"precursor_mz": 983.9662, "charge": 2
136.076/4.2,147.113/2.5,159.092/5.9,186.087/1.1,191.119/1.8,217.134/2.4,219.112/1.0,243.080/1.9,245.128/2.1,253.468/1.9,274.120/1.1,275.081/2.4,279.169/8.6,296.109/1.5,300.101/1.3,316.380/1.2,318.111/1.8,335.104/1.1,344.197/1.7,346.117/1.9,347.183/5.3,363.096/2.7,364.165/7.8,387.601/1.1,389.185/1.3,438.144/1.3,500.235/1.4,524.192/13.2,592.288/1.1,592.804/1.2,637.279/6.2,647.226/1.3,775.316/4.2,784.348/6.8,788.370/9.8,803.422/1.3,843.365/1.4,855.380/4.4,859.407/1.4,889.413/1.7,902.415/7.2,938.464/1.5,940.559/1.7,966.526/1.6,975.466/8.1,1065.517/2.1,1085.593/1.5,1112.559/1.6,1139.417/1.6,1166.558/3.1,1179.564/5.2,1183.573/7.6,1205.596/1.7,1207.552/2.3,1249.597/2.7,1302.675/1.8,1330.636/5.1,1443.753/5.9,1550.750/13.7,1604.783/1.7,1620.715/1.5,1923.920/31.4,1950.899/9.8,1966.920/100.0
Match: [+43.0058]-FRPTQDNPLAFLC[+57.0215]GC[+57.0215]K
Confidence in the match: moderate
Other candidates: none in contention
Neutral mass: 1965.918 Da
Assignments:
136.076/4.2 (?),147.113/2.5 (y(1)),159.092/5.9 (?),186.087/1.1 (?),191.119/1.8 (?),217.134/2.4 (?),219.112/1.0 (?),243.080/1.9 (?),245.128/2.1 (?),253.468/1.9 (?),274.120/1.1 (?),275.081/2.4 (?),279.169/8.6 (?),296.109/1.5 (?),300.101/1.3 (?),316.380/1.2 (?),318.111/1.8 (?),335.104/1.1 (?),344.197/1.7 (?),346.117/1.9 (?),347.183/5.3 (b(2)),363.096/2.7 (?),364.165/7.8 (y(3)),387.601/1.1 (?),389.185/1.3 (?),438.144/1.3 (?),500.235/1.4 (b(8)++),524.192/13.2 (y(4)),592.288/1.1 (b(10)++),592.804/1.2 (?),637.279/6.2 (y(5)),647.226/1.3 (?),775.316/4.2 (?),784.348/6.8 (y(6)),788.370/9.8 (b(6)),803.422/1.3 (?),843.365/1.4 (?),855.380/4.4 (y(7)),859.407/1.4 (?),889.413/1.7 (?),902.415/7.2 (b(7)),938.464/1.5 (?),940.559/1.7 (?),966.526/1.6 (?),975.466/8.1 (p-NH3++),1065.517/2.1 (y(9)),1085.593/1.5 (?),1112.559/1.6 (b(9)),1139.417/1.6 (?),1166.558/3.1 (b(10)-NH3),1179.564/5.2 (y(10)),1183.573/7.6 (b(10)),1205.596/1.7 (?),1207.552/2.3 (?),1249.597/2.7 (?),1302.675/1.8 (?),1330.636/5.1 (b(11)),1443.753/5.9 (b(12)),1550.750/13.7 (?),1604.783/1.7 (?),1620.715/1.5 (?),1923.920/31.4 (?),1950.899/9.8 (?),1966.920/100.0 (p)

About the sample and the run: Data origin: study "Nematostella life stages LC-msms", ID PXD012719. The sample under study is from Nematostella vectensis. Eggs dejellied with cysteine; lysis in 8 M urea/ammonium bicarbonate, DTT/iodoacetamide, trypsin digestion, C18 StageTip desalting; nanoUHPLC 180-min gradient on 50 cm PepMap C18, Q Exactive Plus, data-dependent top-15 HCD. The peptides result from digestion with trypsin. Where isotope peaks gave a fragment's charge, it was converted to its singly charged m/z.